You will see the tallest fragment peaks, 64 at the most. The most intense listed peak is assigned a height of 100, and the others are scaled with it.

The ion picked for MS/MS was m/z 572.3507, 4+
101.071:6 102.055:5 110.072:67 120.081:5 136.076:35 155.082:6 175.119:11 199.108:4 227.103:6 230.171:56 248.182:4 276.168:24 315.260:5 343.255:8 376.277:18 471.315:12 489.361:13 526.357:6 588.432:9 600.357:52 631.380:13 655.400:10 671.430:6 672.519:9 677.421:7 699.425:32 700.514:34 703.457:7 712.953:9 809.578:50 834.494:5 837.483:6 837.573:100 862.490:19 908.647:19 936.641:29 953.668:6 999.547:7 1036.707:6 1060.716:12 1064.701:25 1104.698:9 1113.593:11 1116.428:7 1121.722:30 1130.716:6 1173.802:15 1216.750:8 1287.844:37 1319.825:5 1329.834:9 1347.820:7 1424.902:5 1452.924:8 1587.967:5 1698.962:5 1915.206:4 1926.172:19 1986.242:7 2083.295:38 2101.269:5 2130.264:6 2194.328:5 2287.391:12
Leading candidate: [+229.1629]-IGAEVYHNLK[+229.1629]N[+0.9840]VIK[+229.1629] 99%
Molecular formula: C97[13C]12H179N22[15N]3O27
Calculated monoisotopic mass: 2285.3716 Da
Mass error: +0.9 ppm
Explained intensity: 44%
Protein match: Alpha-enolase (ENO1, P06733)
Residues: 184-197
Neutral mass: 2285.374 Da
Residues the ladder does not order: G2-A3
Identified fragments: 110.072 immonium H; 230.171 whole tag; 600.357 b4+; 1287.844 y7+; 136.076 immonium Y; 699.425 b5+; 862.490 b6+; 376.277 y1+; 1173.802 y6+; 489.361 y2+; 471.315 b3+; 1060.716 y5+; 1113.593 b8+; 588.432 y3+; 712.953 y8++; 343.255 b1+; 999.547 b7+; 703.457 y4+; 671.430 a5+; 1424.902 y8+; 1587.967 y9+; 102.055 immonium E; 315.260 a1+; 1698.962 b11+; 834.494 a6+

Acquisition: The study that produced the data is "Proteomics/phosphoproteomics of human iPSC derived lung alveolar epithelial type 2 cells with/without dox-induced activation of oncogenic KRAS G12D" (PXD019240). This one is from Homo sapiens. Experimental condition: strain: iPSC line with NKX2-1 GFP and SFTPC tdTomato reporters; material: iPSC-derived alveolar epithelial type 2 cells; genotype: doxycycline-inducible KRAS G12D in AAVS1; extract: whole proteome; tmt mix: doxycycline vs vehicle. The digestion used trypsin. What were the spectra measured on? Q Exactive HF-X. These are deconvoluted peaks, so an ion of higher charge, the precursor included, can appear at its 1+ m/z.